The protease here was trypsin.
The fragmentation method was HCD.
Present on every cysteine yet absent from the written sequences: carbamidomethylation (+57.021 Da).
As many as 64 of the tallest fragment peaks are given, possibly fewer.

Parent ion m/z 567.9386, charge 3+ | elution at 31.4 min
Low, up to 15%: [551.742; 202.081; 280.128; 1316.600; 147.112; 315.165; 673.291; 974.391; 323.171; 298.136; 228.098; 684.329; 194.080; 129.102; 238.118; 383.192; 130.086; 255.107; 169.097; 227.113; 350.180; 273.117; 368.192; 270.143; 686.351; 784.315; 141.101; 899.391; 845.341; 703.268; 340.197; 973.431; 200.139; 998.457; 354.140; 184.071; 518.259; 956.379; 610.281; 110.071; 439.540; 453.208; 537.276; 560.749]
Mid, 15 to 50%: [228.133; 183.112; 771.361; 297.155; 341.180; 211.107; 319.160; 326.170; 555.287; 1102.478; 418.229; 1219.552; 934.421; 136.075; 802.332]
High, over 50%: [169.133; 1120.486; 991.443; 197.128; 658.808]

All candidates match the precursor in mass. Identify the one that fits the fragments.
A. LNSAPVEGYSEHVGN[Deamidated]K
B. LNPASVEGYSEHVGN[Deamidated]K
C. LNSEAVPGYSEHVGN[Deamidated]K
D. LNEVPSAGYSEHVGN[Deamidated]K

A fits best. Series b and y, matched ions: 16 for A, 13 for B, 10 for C and 9 for D.

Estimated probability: 99%
Explained peaks: H immonium at 110.071, y1-H2O at 129.102, y1-NH3 at 130.086, Y immonium at 136.075, internal AP-CO at 141.101, y1 at 147.112, internal AP at 169.097, internal PV-CO at 169.133, internal NS-H2O at 184.071, internal PV at 197.128, a2 at 200.139, internal NS at 202.081, b2-NH3 at 211.107, b2 at 228.133, internal NSA-H2O at 255.107, internal NSA at 273.117, b3-H2O at 297.155, b3-NH3 at 298.136, b3 at 315.165, y3 at 319.160, internal PVE at 326.170, internal SEH at 354.140, b4-H2O at 368.192, internal PVEG at 383.192, y4 at 418.229, internal SEHV at 453.208, y10-H2O 2+ at 551.742, y5 at 555.287, y10 2+ at 560.749, y11 2+ at 610.281, y12 2+ at 658.808, y6 at 684.329, y7 at 771.361, y8 at 934.421, y9-H2O at 973.431, y9 at 991.443, y10-H2O at 1102.478, y10 at 1120.486, y11 at 1219.552, y12 at 1316.600